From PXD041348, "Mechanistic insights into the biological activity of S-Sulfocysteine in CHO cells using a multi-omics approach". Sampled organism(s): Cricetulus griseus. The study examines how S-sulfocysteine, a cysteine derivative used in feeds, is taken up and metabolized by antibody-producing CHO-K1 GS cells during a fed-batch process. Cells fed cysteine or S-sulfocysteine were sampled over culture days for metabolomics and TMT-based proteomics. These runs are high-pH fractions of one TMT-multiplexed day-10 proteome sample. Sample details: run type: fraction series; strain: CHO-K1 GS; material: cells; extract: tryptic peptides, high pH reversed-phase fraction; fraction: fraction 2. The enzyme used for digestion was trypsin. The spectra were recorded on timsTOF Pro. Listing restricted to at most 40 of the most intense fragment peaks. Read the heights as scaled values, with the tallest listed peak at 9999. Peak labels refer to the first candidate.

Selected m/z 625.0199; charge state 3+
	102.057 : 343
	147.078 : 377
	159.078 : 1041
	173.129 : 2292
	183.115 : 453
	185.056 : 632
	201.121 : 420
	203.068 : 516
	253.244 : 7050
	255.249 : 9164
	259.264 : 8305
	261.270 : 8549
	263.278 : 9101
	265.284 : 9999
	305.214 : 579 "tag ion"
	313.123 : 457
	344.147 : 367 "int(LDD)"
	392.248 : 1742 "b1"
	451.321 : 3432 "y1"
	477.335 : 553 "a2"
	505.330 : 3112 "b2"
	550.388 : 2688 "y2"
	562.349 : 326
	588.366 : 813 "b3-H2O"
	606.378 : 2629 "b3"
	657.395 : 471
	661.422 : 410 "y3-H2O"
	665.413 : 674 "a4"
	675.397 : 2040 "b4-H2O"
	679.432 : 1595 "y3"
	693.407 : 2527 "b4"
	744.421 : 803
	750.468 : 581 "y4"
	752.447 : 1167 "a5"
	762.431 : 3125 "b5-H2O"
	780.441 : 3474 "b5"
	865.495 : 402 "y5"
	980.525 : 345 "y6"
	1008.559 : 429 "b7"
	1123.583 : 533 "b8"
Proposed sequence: (+304.21)-SLTSSLDDAEVK(+304.21)
Chance of being right: 99%
Mods: a TMTpro tag on the N-terminus and a TMTpro tag on K12
Monoisotopic mass: 1872.0337 Da